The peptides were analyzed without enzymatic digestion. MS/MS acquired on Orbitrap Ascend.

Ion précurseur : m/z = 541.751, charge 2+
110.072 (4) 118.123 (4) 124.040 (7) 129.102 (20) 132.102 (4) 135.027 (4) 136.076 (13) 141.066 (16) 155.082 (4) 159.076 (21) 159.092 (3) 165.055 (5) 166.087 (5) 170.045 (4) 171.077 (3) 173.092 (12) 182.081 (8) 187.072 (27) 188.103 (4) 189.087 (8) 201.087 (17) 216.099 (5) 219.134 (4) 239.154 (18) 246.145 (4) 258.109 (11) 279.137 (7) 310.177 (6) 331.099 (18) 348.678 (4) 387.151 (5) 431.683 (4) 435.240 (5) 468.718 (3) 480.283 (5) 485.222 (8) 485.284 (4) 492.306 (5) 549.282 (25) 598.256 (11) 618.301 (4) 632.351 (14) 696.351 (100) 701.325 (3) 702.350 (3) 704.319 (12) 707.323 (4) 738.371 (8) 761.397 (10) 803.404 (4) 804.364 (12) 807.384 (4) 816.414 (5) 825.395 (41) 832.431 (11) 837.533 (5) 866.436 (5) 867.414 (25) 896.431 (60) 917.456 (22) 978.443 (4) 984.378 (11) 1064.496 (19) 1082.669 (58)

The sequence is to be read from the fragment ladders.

With a charge of 2+, the precursor at m/z 541.751 amounts to 1081.487 Da as a neutral molecule.

y ions in order from the C-terminus, measured from water plus a proton (19.018):
y2 279.137: +260.119 = tentatively L/I + M(+15.99), or P + Y, order unknown
y3 435.240: +156.103 = R
y4 549.282: +114.042 = N
y5 696.351: +147.069 = F
y6 825.395: +129.044 = E
y7 896.431: +71.036 = A
End of the y ladder to MH+: 186.06 = tentatively W, or A + D, or E + G, order unknown

Take a proton (1.007) as the start and read the b series from the N-terminus:
b 187.072: +186.065 = tentatively W, or A + D, or E + G, order unknown
b 258.109: +71.037 = A
b 387.151: +129.042 = E
b 804.364: +417.213 = a gap (residues unknown)
b 917.456: +113.092 = L/I
Delta mass, final b ion to full peptide (MH+ minus water): 147.03 = M(+15.99)

Combined: <gap 186.065>AEFNRLM[Oxidation]. These steps give only the mass of each gap. Any L could be I.

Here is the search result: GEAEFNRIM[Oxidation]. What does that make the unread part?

186.065 = GE (calculated 186.064)
Total: 1081.486 Da calculated, 1081.487 Da from the precursor.

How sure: almost certain, 99%
Peak assignments: 279.137 (y2), 435.240 (y3), 549.282 (y4), 696.351 (y5), 348.678 (y5++), 825.395 (y6), 896.431 (y7), 187.072 (b2), 258.109 (b3), 387.151 (b4), 804.364 (b7), 917.456 (b8), 485.284 (y4-CH4SO), 632.351 (y5-CH4SO), 761.397 (y6-CH4SO), 807.384 (y6-H2O), 832.431 (y7-CH4SO), 159.076 (a2), 173.092 (internal EA-CO), 201.087 (internal EA)